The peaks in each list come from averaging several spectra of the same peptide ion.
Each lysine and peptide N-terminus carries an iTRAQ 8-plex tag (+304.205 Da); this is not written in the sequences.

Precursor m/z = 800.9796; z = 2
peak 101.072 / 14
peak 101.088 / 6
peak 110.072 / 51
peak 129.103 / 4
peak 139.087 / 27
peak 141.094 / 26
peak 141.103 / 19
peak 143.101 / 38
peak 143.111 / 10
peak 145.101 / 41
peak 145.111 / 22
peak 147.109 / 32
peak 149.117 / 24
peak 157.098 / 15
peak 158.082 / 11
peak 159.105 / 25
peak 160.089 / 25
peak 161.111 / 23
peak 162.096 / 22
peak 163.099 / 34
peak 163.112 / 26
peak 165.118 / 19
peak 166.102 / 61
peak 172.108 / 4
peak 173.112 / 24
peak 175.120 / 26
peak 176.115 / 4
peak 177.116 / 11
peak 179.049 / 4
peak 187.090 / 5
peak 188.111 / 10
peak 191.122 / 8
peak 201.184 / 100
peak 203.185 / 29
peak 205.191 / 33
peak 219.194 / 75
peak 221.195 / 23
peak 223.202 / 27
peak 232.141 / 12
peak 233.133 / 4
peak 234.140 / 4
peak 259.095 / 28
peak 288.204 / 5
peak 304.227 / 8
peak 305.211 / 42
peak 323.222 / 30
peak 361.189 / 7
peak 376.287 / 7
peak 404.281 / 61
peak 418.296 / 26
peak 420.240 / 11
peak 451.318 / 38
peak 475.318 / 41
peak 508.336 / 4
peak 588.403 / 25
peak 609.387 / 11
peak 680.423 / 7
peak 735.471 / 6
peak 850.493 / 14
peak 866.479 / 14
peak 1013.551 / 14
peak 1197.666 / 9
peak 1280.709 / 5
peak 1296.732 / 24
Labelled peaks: 451.318 = y1 +K, 508.336 = y2 +G, 609.387 = y3 +T, 680.423 = y4 +A, 866.479 = y6 +N[+0.9840]A, 1013.551 = y7 +F, 1197.666 = y9 +AI, 404.281 = b1 +V, 475.318 = b2 +A, 588.403 = b3 +I, 735.471 = b4 +F, 850.493 = b5 +N[+0.9840], 376.287 = a1, 305.211 = cleaved tag
Best hit: VAIFN[+0.9840]AATGK (confidence 0.99)
Modifications: deamidation on N5; Molecular formula: C59[13C]14H121N17[15N]2O20; Explained intensity: 21%; Source protein: Large ribosomal subunit protein uL24 (rplX, P60624); Organism: Escherichia coli; Order not shown by the fragments: none

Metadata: Organism(s): Escherichia coli. The experiment used HCD for fragmentation.